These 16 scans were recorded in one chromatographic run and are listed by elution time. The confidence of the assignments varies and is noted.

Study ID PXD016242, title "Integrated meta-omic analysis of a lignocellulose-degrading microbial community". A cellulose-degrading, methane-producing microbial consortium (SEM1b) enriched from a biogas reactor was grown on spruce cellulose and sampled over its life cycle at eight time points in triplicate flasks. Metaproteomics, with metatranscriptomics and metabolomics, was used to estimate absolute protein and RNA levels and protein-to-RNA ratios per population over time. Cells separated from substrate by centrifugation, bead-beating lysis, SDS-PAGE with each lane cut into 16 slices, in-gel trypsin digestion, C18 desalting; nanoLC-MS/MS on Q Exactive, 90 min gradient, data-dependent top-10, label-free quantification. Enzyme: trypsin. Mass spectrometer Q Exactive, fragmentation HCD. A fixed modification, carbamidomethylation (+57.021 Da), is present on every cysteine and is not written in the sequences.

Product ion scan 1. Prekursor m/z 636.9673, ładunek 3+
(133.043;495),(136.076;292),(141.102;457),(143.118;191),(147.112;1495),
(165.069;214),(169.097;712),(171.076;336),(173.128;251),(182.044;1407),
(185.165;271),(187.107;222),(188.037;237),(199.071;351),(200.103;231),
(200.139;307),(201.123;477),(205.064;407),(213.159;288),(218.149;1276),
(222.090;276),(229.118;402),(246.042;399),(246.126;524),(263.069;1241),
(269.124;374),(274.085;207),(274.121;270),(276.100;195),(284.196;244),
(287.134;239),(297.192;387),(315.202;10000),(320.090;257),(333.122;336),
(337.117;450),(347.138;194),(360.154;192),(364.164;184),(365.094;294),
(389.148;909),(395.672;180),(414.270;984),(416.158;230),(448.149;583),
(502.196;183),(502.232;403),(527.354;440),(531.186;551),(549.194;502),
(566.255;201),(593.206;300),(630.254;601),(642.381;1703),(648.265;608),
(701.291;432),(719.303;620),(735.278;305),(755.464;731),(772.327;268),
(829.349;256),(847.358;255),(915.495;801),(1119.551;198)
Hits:
1) DM[+15.9949]GQTVAAGM[+15.9949]CIDLVPAK [99%]
Assigned peaks: imm. C(cam) at 133.04 | int PA-CO at 141.10 | y(1) at 147.11 | int PA at 169.10 | int LV-CO at 185.17 | b(2)-CH4SO at 199.07 | int AAG at 200.10 | y(2)-H2O at 200.14 | y(2)-NH3 at 201.12 | int M[+15.9949]G at 205.06 | int LV at 213.16 | y(2) at 218.15 | int ID at 229.12 | int CI-CO at 246.13 | b(2) at 263.07 | int GQT-H2O at 269.12 | int CI at 274.12 | int AGM[+15.9949] at 276.10 | int GQT at 287.13 | y(3)-H2O at 297.19 | y(3) at 315.20 | b(3) at 320.09 | int M[+15.9949]GQ at 333.12 | int AAGM[+15.9949] at 347.14 | int GM[+15.9949]C at 365.09 | int CID at 389.15 | y(4) at 414.27 | b(4) at 448.15 | int CIDL at 502.23 | y(5) at 527.35 | b(5)-H2O at 531.19 | b(5) at 549.19 | b(6)-H2O at 630.25 | y(6) at 642.38 | b(6) at 648.27 | b(7)-H2O at 701.29 | b(7) at 719.30 | y(7) at 755.46 | b(8)-H2O at 772.33 | b(9)-H2O at 829.35 | b(9) at 847.36 | y(8) at 915.50 | y(10) at 1119.55

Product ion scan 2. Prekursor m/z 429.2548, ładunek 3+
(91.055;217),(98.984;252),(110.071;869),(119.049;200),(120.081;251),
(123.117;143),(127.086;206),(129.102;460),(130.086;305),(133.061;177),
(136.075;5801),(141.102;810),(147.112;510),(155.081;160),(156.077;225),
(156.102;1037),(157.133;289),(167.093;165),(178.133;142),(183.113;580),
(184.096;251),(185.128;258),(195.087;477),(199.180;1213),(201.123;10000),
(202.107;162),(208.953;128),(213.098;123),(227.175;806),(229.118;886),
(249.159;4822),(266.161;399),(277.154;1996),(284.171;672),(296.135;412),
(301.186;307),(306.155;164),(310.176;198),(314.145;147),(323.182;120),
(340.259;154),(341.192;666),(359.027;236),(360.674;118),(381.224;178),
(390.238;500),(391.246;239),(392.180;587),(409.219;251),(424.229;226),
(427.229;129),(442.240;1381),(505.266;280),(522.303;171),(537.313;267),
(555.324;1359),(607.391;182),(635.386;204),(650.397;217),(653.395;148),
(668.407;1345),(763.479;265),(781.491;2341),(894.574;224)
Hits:
1) DIYILLLTGHK [99%]
Assigned peaks: imm. H at 110.07 | y(1)-H2O at 129.10 | y(1)-NH3 at 130.09 | imm. Y at 136.08 | y(1) at 147.11 | int GH-CO at 167.09 | int GH at 195.09 | int IL-CO at 199.18 | a(2) at 201.12 | int IL at 227.18 | b(2) at 229.12 | int IY-CO at 249.16 | y(2)-H2O at 266.16 | int IY at 277.15 | y(2) at 284.17 | int TGH at 296.14 | y(3)-H2O at 323.18 | int ILL at 340.26 | y(3) at 341.19 | int IYI at 390.24 | y(7) 2+ at 391.25 | b(3) at 392.18 | int LTGH at 409.22 | y(4)-H2O at 424.23 | y(4) at 442.24 | b(4) at 505.27 | y(5)-H2O at 537.31 | y(5) at 555.32 | y(6)-H2O at 650.40 | y(6) at 668.41 | y(7)-H2O at 763.48 | y(7) at 781.49 | y(8) at 894.57

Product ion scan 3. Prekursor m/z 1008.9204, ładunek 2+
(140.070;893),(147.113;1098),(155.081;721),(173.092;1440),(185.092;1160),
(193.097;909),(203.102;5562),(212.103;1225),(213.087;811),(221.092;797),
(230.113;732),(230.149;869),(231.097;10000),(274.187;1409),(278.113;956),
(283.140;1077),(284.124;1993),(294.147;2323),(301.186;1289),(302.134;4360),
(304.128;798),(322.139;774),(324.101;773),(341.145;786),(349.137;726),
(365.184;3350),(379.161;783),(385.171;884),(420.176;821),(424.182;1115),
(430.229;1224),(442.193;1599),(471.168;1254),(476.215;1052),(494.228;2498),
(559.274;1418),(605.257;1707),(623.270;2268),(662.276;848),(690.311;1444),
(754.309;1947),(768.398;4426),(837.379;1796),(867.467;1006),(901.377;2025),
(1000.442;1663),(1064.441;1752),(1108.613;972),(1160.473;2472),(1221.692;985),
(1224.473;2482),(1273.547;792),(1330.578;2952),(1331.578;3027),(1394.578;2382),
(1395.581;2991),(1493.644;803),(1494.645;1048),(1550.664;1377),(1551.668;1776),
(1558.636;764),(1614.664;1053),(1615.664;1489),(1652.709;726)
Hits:
1) TEATGYGLCYFMEEAM[+15.9949]K [99%]
Assigned peaks: y(1) at 147.11 | int AT-H2O at 155.08 | int AT at 173.09 | int GY-CO at 193.10 | a(2) at 203.10 | int ATG-H2O at 212.10 | b(2)-H2O at 213.09 | int GY at 221.09 | int ATG at 230.11 | y(2)-CH4SO at 230.15 | b(2) at 231.10 | int GYG at 278.11 | b(3)-H2O at 284.12 | y(2) at 294.15 | y(3)-CH4SO at 301.19 | b(3) at 302.13 | int TGY-H2O at 304.13 | int TGY at 322.14 | int CY at 324.10 | y(3) at 365.18 | int TGYG at 379.16 | b(4)-H2O at 385.17 | y(4)-CH4SO at 430.23 | b(5)-H2O at 442.19 | int CYF at 471.17 | y(4)-H2O at 476.22 | y(4) at 494.23 | y(5)-CH4SO at 559.27 | b(6)-H2O at 605.26 | b(6) at 623.27 | b(7)-H2O at 662.28 | y(6)-CH4SO at 690.31 | y(6) at 754.31 | y(7)-CH4SO at 837.38 | y(7) at 901.38 | y(8)-CH4SO at 1000.44 | y(8) at 1064.44 | y(9)-CH4SO at 1160.47 | y(9) at 1224.47 | y(11)-CH4SO at 1330.58 | y(11)-CH4SO M+1 at 1331.58 | b(12) at 1394.58 | b(12) M+1 at 1395.58 | y(12)-CH4SO at 1493.64 | y(12)-CH4SO M+1 at 1494.65 | y(13)-CH4SO at 1550.66 | y(13)-CH4SO M+1 at 1551.67 | y(13) at 1614.66 | y(13) M+1 at 1615.66

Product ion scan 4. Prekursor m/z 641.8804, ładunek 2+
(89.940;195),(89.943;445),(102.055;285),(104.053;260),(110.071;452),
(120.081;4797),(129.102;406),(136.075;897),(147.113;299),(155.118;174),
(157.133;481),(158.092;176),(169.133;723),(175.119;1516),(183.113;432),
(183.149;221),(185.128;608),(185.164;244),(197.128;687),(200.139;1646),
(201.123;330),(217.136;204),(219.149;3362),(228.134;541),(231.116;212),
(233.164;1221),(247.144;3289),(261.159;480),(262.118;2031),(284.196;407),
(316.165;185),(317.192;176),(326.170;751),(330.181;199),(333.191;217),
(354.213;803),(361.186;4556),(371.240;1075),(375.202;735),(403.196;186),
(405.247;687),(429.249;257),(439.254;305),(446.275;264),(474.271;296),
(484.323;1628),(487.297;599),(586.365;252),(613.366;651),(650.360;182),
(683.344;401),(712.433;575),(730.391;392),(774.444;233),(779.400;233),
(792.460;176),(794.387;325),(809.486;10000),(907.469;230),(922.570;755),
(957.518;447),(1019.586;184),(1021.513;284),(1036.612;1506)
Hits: unknown

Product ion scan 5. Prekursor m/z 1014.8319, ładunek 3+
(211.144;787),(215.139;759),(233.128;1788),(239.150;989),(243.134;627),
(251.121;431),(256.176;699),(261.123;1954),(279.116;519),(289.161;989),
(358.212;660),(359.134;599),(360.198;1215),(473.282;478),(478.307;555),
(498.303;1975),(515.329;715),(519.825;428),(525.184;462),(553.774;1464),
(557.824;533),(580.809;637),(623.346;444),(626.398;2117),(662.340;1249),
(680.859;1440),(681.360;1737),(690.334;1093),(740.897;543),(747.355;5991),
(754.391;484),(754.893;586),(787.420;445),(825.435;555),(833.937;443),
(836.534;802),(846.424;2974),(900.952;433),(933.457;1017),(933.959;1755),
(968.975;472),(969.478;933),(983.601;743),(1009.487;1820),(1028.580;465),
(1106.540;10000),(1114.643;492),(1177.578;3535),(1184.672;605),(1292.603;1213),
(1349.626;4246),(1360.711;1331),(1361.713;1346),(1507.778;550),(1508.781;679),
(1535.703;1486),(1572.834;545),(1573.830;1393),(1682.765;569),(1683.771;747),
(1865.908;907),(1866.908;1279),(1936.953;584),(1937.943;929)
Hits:
1) VRLEKPLFMMDFWGDAPYVGGCIAGGR [99%]
Assigned peaks: int PL at 211.14 | int LE-CO at 215.14 | int PY-CO at 233.13 | b(2)-NH3 at 239.15 | int LE at 243.13 | int FM-CO at 251.12 | b(2) at 256.18 | int PY at 261.12 | int FM at 279.12 | y(3) at 289.16 | int PLF at 358.21 | int WGD at 359.13 | y(4) at 360.20 | y(5) at 473.28 | b(4) at 498.30 | int FMMD at 525.18 | y(11) 2+ at 553.77 | b(9) 2+ at 557.82 | b(10) 2+ at 623.35 | b(5) at 626.40 | b(11) 2+ at 680.86 | b(11) 2+ M+1 at 681.36 | y(7) at 690.33 | y(8) at 747.36 | b(12) 2+ at 754.39 | b(12) 2+ M+1 at 754.89 | b(7) at 836.53 | y(9) at 846.42 | b(15) 2+ at 933.46 | b(15) 2+ M+1 at 933.96 | b(16) 2+ at 968.98 | b(16) 2+ M+1 at 969.48 | b(8) at 983.60 | y(10) at 1009.49 | y(11) at 1106.54 | b(9) at 1114.64 | y(12) at 1177.58 | y(13) at 1292.60 | y(14) at 1349.63 | b(11) at 1360.71 | b(11) M+1 at 1361.71 | b(12) at 1507.78 | b(12) M+1 at 1508.78 | y(15) at 1535.70 | y(16) at 1682.77 | y(16) M+1 at 1683.77 | b(15) at 1865.91 | b(15) M+1 at 1866.91 | b(16) at 1936.95 | b(16) M+1 at 1937.94

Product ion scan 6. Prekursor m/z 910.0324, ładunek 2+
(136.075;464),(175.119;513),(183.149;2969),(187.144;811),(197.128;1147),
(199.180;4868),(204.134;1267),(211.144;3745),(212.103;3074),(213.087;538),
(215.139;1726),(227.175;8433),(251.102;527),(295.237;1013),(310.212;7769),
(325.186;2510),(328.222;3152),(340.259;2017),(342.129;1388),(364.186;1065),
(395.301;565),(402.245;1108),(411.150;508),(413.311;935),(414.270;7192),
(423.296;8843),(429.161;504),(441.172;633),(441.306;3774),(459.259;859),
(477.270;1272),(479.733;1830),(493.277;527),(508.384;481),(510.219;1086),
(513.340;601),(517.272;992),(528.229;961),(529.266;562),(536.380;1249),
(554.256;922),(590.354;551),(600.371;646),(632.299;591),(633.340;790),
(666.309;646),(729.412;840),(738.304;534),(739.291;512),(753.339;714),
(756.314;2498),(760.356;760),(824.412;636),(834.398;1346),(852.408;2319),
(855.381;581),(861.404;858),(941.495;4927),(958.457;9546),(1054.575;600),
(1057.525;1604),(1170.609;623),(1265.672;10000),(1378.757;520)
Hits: unassigned

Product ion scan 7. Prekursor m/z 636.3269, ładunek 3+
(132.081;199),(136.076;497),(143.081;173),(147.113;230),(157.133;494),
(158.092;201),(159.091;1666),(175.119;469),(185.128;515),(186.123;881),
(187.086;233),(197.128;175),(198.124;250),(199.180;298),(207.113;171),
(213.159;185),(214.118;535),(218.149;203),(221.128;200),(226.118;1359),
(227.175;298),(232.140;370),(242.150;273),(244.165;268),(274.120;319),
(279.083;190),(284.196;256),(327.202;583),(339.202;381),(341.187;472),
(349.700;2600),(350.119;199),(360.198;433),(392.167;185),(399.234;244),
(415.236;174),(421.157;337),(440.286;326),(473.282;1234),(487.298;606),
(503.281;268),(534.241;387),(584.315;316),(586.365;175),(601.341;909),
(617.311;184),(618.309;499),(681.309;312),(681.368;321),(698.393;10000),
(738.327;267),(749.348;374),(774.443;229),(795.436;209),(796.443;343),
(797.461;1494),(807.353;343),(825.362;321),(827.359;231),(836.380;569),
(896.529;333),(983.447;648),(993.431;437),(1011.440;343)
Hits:
1) AAMM[+15.9949]LFGSWVVPQIQGR [90%]
2) AAM[+15.9949]MLFGSWVVPQIQGR [5%]
Assigned peaks, taking the likeliest candidate: b(2) at 143.08 | y(1)-NH3 at 158.09 | imm. W at 159.09 | y(1) at 175.12 | int VP at 197.13 | int PQ-CO at 198.12 | int PQ at 226.12 | y(2) at 232.14 | int QI at 242.15 | b(3) at 274.12 | int MM[+15.9949] at 279.08 | int PQI at 339.20 | y(6)-NH3 2+ at 341.19 | y(6) 2+ at 349.70 | int AMM[+15.9949] at 350.12 | y(3) at 360.20 | int MM[+15.9949]L at 392.17 | y(7) 2+ at 399.23 | b(4) at 421.16 | y(4) at 473.28 | b(5) at 534.24 | y(5)-NH3 at 584.32 | y(5) at 601.34 | b(6)-CH4SO at 617.31 | b(6) at 681.31 | y(6)-NH3 at 681.37 | y(6) at 698.39 | b(7) at 738.33 | y(7) at 797.46 | b(8)-H2O at 807.35 | b(8) at 825.36 | y(8) at 896.53 | a(9) at 983.45 | b(9)-H2O at 993.43 | b(9) at 1011.44

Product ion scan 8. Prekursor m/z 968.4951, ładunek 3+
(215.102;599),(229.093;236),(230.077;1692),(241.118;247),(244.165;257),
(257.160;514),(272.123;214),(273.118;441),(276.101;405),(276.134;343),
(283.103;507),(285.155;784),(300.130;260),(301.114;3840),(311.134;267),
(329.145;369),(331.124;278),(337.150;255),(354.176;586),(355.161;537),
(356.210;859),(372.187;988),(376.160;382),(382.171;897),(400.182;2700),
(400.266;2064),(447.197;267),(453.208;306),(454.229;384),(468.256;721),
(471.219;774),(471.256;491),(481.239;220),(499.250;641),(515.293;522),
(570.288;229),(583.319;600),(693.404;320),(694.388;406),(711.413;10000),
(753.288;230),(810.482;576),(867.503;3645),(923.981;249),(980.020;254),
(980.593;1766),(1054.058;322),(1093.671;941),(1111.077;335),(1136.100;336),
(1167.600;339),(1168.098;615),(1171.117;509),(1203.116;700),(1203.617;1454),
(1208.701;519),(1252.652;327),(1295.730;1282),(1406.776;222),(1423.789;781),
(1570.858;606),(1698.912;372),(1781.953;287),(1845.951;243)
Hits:
1) VDGGAVANNFLM[+15.9949]QFQSDILGVPVDRPK [99%]
Assigned peaks: b(2) at 215.10 | int NN at 229.09 | int DGG at 230.08 | y(2) at 244.17 | b(3) at 272.12 | int M[+15.9949]Q at 276.10 | int QF at 276.13 | int VAN at 285.16 | int ANN at 300.13 | int DGGA at 301.11 | b(4)-H2O at 311.13 | b(4) at 329.15 | int QSD at 331.12 | y(6) 2+ at 356.21 | a(5) at 372.19 | int NNF at 376.16 | b(5)-H2O at 382.17 | b(5) at 400.18 | y(3) at 400.27 | int ANNF at 447.20 | int PVDR at 468.26 | a(6) at 471.26 | b(6)-H2O at 481.24 | b(6) at 499.25 | y(4) at 515.29 | b(7) at 570.29 | y(6)-H2O at 693.40 | y(6)-NH3 at 694.39 | y(6) at 711.41 | y(7) at 810.48 | y(8) at 867.50 | y(17) 2+ at 980.02 | y(9) at 980.59 | y(10) at 1093.67 | y(20) 2+ at 1167.60 | y(20) 2+ M+1 at 1168.10 | y(21)-CH4SO 2+ at 1171.12 | y(21) 2+ at 1203.12 | y(21) 2+ M+1 at 1203.62 | y(11) at 1208.70 | y(22) 2+ at 1252.65 | y(12) at 1295.73 | y(13) at 1423.79 | y(14) at 1570.86 | y(15) at 1698.91 | y(16)-CH4SO at 1781.95 | y(16) at 1845.95

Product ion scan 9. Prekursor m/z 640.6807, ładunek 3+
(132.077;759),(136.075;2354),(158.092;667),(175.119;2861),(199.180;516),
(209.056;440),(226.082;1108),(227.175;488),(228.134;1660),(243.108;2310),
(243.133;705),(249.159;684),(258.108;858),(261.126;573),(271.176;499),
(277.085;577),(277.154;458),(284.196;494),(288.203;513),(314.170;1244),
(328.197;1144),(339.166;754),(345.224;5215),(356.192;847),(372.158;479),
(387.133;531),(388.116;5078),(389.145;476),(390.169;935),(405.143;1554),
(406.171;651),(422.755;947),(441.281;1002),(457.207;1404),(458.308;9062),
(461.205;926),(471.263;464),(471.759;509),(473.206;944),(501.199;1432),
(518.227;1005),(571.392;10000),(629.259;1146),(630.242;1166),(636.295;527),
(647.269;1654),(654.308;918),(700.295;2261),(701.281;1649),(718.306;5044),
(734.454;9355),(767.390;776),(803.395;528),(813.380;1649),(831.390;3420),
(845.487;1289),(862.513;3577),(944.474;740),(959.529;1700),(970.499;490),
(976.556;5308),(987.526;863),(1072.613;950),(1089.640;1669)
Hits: unidentified

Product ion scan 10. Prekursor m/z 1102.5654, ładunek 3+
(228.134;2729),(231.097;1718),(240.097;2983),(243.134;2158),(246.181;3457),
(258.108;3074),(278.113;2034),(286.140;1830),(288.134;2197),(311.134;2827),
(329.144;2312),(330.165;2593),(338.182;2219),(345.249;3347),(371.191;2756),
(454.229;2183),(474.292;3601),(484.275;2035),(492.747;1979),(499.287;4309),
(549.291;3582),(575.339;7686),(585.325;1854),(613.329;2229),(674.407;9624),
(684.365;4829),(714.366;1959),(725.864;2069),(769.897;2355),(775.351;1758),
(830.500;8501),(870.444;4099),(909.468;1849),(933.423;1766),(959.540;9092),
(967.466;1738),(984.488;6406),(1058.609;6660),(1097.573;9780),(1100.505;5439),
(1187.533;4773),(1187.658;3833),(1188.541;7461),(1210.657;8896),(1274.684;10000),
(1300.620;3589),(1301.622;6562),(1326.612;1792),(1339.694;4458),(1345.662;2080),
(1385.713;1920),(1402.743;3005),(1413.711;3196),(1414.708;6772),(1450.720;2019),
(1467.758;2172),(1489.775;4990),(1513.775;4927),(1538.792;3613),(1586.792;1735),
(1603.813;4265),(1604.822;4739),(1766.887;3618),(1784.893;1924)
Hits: unassigned

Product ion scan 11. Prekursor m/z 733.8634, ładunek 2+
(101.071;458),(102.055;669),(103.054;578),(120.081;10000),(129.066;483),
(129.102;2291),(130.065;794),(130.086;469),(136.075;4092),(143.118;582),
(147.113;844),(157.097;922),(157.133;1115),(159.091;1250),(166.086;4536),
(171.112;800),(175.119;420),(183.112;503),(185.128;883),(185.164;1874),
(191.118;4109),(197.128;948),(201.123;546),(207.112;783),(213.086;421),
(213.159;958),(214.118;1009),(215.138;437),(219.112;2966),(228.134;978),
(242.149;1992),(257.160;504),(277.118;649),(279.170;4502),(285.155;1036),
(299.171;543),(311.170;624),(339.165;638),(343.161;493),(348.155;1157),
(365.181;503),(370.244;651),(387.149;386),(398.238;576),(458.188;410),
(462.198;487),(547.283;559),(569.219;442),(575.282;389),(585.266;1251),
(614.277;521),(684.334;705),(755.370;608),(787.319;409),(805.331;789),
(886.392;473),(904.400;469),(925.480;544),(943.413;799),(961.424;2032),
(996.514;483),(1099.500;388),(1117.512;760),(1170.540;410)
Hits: none found

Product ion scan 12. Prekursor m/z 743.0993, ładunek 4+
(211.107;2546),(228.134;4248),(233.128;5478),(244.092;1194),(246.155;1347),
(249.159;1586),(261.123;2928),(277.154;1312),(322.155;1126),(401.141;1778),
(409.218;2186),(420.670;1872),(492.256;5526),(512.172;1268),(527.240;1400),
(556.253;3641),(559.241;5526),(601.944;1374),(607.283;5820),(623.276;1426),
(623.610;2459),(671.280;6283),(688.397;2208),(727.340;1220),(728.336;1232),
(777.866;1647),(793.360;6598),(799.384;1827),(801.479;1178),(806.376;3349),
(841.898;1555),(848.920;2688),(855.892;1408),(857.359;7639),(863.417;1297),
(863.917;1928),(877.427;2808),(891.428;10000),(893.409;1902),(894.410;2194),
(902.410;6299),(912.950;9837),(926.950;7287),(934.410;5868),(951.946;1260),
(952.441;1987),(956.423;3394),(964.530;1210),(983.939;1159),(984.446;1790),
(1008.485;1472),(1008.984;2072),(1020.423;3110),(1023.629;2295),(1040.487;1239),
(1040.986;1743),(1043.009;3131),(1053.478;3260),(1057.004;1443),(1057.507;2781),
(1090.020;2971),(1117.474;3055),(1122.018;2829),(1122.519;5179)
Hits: unidentified

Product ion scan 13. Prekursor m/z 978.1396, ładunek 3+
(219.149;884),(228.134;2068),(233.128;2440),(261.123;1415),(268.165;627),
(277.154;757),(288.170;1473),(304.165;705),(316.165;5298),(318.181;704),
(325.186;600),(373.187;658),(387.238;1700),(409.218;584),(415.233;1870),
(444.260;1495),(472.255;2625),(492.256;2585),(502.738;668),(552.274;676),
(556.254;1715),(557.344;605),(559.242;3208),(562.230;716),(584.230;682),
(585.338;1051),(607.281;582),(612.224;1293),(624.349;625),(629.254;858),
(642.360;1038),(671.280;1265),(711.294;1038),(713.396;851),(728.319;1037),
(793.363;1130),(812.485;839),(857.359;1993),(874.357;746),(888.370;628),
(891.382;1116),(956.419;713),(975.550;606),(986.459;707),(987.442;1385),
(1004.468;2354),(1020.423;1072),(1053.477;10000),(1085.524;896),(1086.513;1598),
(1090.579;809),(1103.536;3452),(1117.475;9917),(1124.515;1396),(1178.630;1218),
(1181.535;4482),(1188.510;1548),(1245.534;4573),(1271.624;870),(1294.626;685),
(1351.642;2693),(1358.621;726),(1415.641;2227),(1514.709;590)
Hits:
1) VEDNNGVYLVPAFVGLGAPYWDM[+15.9949]YAR [99%]
Assigned peaks: int GLG at 228.13 | int PY-CO at 233.13 | int PY at 261.12 | int VPA at 268.17 | int YL at 277.15 | int FVG at 304.17 | int PAF at 316.17 | int AFV at 318.18 | y(3) at 409.22 | int VPAF at 415.23 | int PAFVG at 472.26 | y(4)-CH4SO at 492.26 | y(4) at 556.25 | y(8) 2+ at 559.24 | int PYWD at 562.23 | int PAFVGL at 585.34 | y(5)-CH4SO at 607.28 | b(6)-NH3 at 612.22 | b(6) at 629.25 | y(5) at 671.28 | b(7)-NH3 at 711.29 | b(7) at 728.32 | y(6)-CH4SO at 793.36 | y(6) at 857.36 | b(8)-NH3 at 874.36 | b(8) at 891.38 | y(7)-CH4SO at 956.42 | b(9)-H2O at 986.46 | b(9)-NH3 at 987.44 | b(9) at 1004.47 | y(7) at 1020.42 | y(8)-CH4SO at 1053.48 | b(10)-H2O at 1085.52 | b(10)-NH3 at 1086.51 | b(10) at 1103.54 | y(8) at 1117.48 | y(9)-CH4SO at 1124.52 | y(10)-CH4SO at 1181.54 | y(9) at 1188.51 | y(10) at 1245.53 | b(12) at 1271.62 | y(11)-CH4SO at 1294.63 | y(12)-CH4SO at 1351.64 | y(11) at 1358.62 | y(12) at 1415.64 | y(13) at 1514.71

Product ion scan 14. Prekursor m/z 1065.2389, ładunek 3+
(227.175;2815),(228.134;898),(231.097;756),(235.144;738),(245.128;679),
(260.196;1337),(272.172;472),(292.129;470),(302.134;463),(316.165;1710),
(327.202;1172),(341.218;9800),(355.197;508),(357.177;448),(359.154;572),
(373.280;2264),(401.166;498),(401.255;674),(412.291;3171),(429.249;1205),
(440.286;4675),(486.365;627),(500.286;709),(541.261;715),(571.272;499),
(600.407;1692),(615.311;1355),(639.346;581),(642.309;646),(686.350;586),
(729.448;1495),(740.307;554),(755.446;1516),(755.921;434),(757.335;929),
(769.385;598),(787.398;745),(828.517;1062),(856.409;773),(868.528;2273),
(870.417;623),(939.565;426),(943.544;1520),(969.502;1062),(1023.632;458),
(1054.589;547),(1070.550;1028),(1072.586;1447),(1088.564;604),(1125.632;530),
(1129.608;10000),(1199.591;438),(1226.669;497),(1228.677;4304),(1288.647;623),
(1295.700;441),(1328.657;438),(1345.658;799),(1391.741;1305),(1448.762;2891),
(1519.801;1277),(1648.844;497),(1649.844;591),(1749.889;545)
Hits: unassigned

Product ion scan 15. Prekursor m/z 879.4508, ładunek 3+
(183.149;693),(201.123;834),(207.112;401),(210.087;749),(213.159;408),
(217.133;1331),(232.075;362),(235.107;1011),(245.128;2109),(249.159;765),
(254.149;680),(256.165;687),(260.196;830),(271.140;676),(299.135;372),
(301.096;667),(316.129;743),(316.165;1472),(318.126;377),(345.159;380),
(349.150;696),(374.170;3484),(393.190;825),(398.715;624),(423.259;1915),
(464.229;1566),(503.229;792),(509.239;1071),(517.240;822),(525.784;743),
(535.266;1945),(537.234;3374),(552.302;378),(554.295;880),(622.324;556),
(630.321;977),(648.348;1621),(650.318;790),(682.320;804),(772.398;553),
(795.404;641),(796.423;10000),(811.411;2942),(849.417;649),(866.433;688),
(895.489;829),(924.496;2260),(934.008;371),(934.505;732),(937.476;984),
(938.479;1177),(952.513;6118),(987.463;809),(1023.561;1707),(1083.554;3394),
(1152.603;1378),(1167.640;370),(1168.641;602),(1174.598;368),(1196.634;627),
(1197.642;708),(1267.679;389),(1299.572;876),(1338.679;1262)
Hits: no reliable match

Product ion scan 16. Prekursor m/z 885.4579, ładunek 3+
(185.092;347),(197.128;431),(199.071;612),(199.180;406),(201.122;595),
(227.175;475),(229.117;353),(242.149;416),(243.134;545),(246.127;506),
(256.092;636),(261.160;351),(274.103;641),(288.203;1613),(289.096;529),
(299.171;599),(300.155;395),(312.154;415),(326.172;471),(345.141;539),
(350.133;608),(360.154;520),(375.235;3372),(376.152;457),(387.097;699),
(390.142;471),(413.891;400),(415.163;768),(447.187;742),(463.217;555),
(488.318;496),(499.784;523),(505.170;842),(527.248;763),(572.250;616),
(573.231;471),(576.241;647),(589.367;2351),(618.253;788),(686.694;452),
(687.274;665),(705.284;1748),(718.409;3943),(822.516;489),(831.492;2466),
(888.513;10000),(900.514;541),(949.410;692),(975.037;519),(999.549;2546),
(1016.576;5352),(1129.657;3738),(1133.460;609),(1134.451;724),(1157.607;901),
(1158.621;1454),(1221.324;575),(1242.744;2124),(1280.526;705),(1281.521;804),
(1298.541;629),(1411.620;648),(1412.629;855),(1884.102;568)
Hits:
1) DTGACMSPFNAFLLLQGLETLSLR [90%]
Assigned peaks: int SP at 185.09 | b(2)-H2O at 199.07 | int LL-CO at 199.18 | int LS at 201.12 | int LL at 227.18 | int LQ at 242.15 | int LE at 243.13 | b(3)-H2O at 256.09 | int FL at 261.16 | b(3) at 274.10 | y(2) at 288.20 | int GAC at 289.10 | int LQG at 299.17 | int GLE at 300.16 | b(4) at 345.14 | y(3) at 375.24 | int TGAC at 390.14 | y(4) at 488.32 | y(9)-H2O 2+ at 499.78 | b(5) at 505.17 | y(5) at 589.37 | y(6) at 718.41 | y(7) at 831.49 | y(8) at 888.51 | y(9)-NH3 at 999.55 | y(9) at 1016.58 | y(10) at 1129.66 | y(11) at 1242.74